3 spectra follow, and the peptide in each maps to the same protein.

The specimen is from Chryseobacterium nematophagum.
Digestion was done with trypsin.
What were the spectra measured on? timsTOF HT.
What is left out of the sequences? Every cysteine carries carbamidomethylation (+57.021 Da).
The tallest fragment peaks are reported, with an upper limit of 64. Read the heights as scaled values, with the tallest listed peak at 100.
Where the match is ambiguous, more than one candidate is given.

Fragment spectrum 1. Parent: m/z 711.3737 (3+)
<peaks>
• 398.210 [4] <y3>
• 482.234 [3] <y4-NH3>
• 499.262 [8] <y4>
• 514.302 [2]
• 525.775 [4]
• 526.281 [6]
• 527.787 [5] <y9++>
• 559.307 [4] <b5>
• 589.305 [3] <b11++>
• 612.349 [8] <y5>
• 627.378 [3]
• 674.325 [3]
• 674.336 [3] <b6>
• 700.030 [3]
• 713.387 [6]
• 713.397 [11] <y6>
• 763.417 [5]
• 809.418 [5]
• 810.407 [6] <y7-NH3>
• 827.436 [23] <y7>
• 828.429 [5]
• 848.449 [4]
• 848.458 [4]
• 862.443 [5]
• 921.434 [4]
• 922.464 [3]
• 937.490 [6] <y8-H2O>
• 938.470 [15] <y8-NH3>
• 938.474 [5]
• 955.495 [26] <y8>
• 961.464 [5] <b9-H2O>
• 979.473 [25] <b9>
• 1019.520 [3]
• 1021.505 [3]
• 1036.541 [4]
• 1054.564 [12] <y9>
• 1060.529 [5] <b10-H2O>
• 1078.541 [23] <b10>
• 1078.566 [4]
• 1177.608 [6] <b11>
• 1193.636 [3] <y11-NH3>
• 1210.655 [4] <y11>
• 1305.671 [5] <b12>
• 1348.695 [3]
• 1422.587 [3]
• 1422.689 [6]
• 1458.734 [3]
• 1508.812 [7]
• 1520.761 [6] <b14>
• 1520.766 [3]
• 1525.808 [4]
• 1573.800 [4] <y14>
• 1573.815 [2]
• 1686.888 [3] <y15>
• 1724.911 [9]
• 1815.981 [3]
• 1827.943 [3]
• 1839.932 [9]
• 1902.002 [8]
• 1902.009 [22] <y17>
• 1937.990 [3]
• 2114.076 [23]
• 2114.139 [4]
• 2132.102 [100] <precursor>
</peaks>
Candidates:
- TESKLDFTGVVQNTITNHK: 99%

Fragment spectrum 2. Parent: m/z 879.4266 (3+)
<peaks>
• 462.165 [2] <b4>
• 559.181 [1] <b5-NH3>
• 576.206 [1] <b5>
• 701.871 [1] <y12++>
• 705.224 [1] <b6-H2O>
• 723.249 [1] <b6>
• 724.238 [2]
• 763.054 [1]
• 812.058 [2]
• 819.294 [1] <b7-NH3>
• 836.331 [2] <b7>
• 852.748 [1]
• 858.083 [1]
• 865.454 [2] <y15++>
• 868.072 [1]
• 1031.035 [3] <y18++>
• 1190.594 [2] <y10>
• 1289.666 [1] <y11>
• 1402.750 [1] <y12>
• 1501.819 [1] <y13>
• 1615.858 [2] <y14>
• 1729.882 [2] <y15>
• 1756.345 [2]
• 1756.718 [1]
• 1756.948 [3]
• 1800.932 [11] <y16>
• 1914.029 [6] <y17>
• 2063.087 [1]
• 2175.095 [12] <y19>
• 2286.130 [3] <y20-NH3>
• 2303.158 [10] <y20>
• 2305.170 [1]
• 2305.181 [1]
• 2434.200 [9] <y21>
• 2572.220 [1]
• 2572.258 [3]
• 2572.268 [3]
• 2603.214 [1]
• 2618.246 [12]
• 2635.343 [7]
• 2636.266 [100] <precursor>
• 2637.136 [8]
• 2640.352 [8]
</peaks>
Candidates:
- SDMQNM[Oxidation]IANNVIVENRNPQGFTK: 99%

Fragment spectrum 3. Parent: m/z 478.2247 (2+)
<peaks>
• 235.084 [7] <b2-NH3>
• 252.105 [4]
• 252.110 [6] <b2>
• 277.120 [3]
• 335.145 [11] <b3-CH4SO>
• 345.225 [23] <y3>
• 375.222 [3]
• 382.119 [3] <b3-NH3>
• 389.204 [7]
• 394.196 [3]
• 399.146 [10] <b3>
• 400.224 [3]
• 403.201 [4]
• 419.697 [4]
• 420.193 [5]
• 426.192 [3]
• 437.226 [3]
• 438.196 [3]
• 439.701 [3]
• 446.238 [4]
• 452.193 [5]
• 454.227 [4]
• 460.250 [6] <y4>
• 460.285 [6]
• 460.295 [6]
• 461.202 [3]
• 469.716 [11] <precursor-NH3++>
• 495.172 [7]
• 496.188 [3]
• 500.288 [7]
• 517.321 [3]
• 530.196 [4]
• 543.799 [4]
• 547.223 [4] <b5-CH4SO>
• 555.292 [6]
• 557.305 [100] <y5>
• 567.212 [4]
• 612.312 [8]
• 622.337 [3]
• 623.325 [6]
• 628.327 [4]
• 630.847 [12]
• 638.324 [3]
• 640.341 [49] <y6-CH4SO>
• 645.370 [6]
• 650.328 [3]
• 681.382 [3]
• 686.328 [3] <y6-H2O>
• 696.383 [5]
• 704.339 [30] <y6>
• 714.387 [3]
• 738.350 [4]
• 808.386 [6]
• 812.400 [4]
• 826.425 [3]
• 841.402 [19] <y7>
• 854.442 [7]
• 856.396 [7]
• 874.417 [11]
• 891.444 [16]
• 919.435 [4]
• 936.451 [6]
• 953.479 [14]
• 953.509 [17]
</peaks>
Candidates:
- NHM[Oxidation]PDIGR: 99%

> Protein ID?
RHS repeat-associated core domain-containing protein (D1632_15395, A0A3M7L9P9).

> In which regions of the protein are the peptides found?
SDMQNMIANNVIVENRNPQGFTK (331-353), TESKLDFTGVVQNTITNHK (456-474), NHMPDIGR (867-874).

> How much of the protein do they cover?
Covered: 50 of 1097 residues = 5%.